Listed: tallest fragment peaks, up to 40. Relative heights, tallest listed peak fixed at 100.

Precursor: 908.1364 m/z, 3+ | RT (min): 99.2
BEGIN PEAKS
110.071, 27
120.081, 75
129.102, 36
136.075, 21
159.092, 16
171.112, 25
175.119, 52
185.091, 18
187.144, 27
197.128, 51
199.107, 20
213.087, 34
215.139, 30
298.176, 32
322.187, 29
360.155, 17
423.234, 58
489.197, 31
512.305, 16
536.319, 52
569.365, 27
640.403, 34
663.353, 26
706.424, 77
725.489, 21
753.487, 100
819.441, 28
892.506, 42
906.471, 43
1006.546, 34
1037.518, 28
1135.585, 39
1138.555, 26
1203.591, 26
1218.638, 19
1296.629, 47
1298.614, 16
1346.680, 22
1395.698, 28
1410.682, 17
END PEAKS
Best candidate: KLDLVAIPDFEAGAM[+15.9949]ENWGLLTFR [confident, 99%]
Monoisotopic mass: 2721.3836 Da; Intensity explained: 68%; Cleavages seen: 12 of 23; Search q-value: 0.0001; Order not shown by the fragments: K1-V5, P8-A12, G13-M15, G19-L20
Assigned peaks: 120.081 is immonium F; 159.092 is immonium W; 171.112 is internal VA; 175.119 is y1; 185.091 is internal PD-CO; 187.144 is internal LT-CO; 197.128 is internal LT-H2O; 213.087 is internal PD; 215.139 is internal LT; 322.187 is y2; 360.155 is internal PDF; 423.234 is y3; 489.197 is internal PDFE; 536.319 is y4; 569.365 is b5; 640.403 is b6; 706.424 is y6; 725.489 is a7; 753.487 is b7; 892.506 is y7; 1006.546 is y8; 1135.585 is y9; 1346.680 is y12-CH4SO; 1410.682 is y12

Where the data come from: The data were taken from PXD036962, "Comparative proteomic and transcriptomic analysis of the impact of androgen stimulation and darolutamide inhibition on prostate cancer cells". Biological source: Homo sapiens. The sample: strain: VCaP; material: prostate cancer cell line. Digestion protease: trypsin. The fragmentation method was HCD, and the measurements were made on Q Exactive Plus.